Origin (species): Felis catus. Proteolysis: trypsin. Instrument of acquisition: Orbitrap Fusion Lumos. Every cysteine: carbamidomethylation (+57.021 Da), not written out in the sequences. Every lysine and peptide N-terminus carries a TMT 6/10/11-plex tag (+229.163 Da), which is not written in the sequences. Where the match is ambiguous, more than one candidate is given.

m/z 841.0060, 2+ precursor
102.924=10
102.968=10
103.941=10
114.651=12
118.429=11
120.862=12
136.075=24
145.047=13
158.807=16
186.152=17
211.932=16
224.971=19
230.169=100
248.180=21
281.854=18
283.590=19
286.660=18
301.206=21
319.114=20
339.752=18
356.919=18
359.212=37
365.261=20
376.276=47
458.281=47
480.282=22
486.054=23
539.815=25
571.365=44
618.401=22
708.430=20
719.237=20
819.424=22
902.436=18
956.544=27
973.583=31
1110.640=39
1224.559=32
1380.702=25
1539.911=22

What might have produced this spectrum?
1) EVIHNQLLEK (confident)

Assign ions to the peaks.
230.169 intact tag
376.276 y1
458.281 b2
571.365 b3
1110.640 y7
359.212 b1
973.583 y6
618.401 y3
708.430 b4

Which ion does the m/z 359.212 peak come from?
m/z 359.212 is due to b1, that is, the first residue (E), charge 1+.

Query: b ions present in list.
b1, b2, b3 and b4.

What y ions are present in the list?
y1, y3, y6 and y7.